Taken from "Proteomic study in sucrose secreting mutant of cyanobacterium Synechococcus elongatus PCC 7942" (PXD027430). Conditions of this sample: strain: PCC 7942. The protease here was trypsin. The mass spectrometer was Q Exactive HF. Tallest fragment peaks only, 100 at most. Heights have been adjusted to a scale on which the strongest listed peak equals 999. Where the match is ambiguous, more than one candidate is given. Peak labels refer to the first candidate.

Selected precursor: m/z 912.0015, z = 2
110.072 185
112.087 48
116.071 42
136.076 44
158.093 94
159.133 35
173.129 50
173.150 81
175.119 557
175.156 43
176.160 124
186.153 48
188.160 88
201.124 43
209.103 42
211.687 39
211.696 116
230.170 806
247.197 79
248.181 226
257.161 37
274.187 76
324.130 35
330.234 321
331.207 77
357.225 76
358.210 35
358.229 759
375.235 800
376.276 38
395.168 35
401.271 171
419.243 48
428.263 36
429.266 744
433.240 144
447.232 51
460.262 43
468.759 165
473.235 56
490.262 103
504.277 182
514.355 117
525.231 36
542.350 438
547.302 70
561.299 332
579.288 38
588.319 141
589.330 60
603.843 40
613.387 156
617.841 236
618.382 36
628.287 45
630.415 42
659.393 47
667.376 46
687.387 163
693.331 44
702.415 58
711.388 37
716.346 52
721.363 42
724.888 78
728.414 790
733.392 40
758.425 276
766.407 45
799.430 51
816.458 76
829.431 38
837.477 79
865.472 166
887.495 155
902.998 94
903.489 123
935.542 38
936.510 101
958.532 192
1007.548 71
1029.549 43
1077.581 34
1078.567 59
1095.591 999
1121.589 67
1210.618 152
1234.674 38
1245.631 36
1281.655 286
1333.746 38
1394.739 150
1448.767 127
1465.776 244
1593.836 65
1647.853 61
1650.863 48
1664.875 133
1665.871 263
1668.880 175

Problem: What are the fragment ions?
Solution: 1095.591 = y10, 230.170 = whole tag, 375.235 = y3, 728.414 = b5, 358.229 = b1, 429.266 = b2, 175.119 = y1, 542.350 = b3, 561.299 = b9(2+), 330.234 = a1, 1281.655 = y12, 1465.776 = y14, 617.841 = b10(2+), 958.532 = y9, 110.072 = immonium H, 504.277 = b8(2+), 401.271 = a2, 865.472 = b6, 468.759 = b7(2+), 613.387 = b4, 887.495 = y8, 1210.618 = y11, 1394.739 = y13, 1448.767 = b12, 903.489 = prec-17(2+), 514.355 = a3, 490.262 = y4, 936.510 = b7, 902.998 = prec-18(2+), 158.093 = y1-17, 837.477 = a6, 724.888 = b12(2+), 274.187 = y2, 816.458 = y7, 357.225 = y3-18, 1007.548 = b8, 1121.589 = b9, 589.330 = y5, 1078.567 = y10-17, 702.415 = y6, 473.235 = y4-17, 799.430 = y7-17, 173.129 = internal TV-28, 112.087 = immonium R-17, 667.376 = b11(2+), 766.407 = b13-18(2+), 201.124 = internal TV, 209.103 = internal HA, 733.392 = y14(2+), 1234.674 = b10, 1333.746 = b11, 711.388 = b5-17, 257.161 = y2-17, 358.210 = y3-17, 395.168 = internal ADHA, 324.130 = internal ADH, 1077.581 = y10-18

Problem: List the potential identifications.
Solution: [TMT6plex]-QAIADHAANLVDTVR
Estimated probability: 0.99

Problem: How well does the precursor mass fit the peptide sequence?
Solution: -0.9 ppm, based on a calculated m/z of 912.0023.

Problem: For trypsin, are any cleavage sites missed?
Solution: No site was missed.

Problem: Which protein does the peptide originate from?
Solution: Dihydrolipoyl dehydrogenase (Synpcc7942_1198, Q31NZ1), residues 86 to 100; the same sequence is also encoded elsewhere (other genes: 2).

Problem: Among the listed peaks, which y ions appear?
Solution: y1, y2, y3, y4, y5, y6, y7, y8, y9, y10, y11, y12, y13 and y14.